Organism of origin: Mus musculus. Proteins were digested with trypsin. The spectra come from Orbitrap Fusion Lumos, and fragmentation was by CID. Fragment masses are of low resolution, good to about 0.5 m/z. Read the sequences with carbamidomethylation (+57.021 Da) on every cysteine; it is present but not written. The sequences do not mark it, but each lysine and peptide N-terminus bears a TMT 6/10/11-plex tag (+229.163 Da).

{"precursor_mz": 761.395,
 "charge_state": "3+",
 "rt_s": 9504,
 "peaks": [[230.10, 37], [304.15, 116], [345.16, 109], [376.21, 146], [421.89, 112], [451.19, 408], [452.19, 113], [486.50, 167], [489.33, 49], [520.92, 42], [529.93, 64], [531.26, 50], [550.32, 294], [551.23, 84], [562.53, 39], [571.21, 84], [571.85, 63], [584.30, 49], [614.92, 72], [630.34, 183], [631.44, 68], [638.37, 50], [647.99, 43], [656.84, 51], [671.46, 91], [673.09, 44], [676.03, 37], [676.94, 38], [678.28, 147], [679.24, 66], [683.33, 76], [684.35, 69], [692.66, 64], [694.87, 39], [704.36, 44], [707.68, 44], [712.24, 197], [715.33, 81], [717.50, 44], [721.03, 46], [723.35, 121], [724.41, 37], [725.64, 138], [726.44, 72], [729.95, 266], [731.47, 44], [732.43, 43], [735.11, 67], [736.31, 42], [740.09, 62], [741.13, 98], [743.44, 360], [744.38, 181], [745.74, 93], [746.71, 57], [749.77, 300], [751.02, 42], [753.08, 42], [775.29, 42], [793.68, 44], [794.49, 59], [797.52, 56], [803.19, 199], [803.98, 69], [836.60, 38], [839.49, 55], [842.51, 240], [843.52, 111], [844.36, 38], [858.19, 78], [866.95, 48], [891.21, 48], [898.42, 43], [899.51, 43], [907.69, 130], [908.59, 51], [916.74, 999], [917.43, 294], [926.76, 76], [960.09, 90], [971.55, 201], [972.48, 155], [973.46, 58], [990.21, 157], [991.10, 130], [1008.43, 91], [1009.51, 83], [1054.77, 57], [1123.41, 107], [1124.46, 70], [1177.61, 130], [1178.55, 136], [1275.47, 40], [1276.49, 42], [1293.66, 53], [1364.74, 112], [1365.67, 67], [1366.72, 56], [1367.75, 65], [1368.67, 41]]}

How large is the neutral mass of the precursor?
2281.163 Da, found by subtracting 1.00728 from the m/z and multiplying the difference by 3.

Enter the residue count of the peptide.
A total of 18 residues.

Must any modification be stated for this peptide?
No, none.

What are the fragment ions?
{"b15++": 916.74, "y3+": 451.19, "b5+": 743.44, "y4+": 550.32, "b6+": 842.51, "b7+": 971.55, "b13++": 803.19, "y12-NH3++ or y12-H2O++": 712.24, "b4+": 630.34, "b5+ iso1": 744.38, "b7++": 486.50, "b16++": 990.21, "b7+ iso1": 972.48, "y5+": 678.28, "b15-H2O++": 907.69, "y2+": 304.15, "y3+ iso1": 452.19, "b6++": 421.89, "b6+ iso1": 843.52, "y9+": 1123.41, "y8+": 1008.43, "y4+ iso1": 551.23, "y9+ iso1": 1124.46, "b4+ iso1": 631.44, "y5+ iso1": 679.24, "b3+": 531.26, "b14++": 866.95}

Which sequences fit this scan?
TSLVIVESTDDQSQVFER [0.99]

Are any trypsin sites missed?
No, none.